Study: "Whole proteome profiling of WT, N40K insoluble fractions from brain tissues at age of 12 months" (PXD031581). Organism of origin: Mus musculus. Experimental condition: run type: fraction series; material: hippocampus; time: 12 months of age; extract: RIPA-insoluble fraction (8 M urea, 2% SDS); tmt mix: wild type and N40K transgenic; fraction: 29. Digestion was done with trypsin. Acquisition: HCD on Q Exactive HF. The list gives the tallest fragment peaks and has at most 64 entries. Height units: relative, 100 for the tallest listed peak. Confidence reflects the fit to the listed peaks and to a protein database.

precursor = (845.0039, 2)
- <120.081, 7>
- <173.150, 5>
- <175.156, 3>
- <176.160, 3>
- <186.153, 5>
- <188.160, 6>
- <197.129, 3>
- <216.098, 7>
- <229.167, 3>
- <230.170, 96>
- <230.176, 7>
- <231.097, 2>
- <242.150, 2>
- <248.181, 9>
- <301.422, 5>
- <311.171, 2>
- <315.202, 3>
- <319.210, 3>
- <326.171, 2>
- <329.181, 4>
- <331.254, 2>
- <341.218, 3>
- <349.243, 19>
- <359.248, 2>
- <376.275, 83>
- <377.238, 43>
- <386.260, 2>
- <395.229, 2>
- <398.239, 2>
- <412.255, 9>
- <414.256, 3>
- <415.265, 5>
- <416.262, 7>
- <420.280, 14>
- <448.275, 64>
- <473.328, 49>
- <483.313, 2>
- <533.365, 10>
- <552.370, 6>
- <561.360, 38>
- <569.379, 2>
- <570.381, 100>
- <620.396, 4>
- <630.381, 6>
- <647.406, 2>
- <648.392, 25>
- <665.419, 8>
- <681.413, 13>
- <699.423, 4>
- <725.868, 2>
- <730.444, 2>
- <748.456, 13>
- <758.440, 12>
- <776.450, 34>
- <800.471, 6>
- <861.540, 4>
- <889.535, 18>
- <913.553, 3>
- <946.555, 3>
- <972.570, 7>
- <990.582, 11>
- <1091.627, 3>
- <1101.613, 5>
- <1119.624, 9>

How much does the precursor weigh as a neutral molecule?
1687.993 Da, i.e. (m/z − 1.00728) × 2.

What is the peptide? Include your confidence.
(+229.16)-FALSQLTEPPK(+229.16)
ID confidence: firm

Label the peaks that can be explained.
376.275 (y1); 473.328 (y2); 570.381 (y3); 699.423 (y4); 800.471 (y5); 913.553 (y6); 377.238 (b1); 448.275 (b2); 561.360 (b3); 648.392 (b4); 776.450 (b5); 889.535 (b6); 990.582 (b7); 1119.624 (b8); 359.248 (y1-17); 552.370 (y3-18); 681.413 (y4-18); 630.381 (b4-18); 758.440 (b5-18); 972.570 (b7-18); 1101.613 (b8-18); 349.243 (a1); 420.280 (a2); 533.365 (a3); 620.396 (a4); 748.456 (a5); 861.540 (a6); 1091.627 (a8); 216.098 (internal SQ); 231.097 (internal TE); 242.150 (internal QL); 311.171 (internal LSQ-18); 329.181 (internal LSQ); 120.081 (immonium F); 230.170 (cleaved tag)

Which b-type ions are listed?
b1, b2, b3, b4, b5, b6, b7 and b8.

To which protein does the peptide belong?
Glutamate receptor 1 (Gria1, P23818), residues 44 to 54.

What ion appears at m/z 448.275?
m/z 448.275 is due to b2, that is, the first 2 residues (FA), charge 1+.

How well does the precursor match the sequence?
m/z calculated: 845.0030. Resulting error: +1.1 ppm.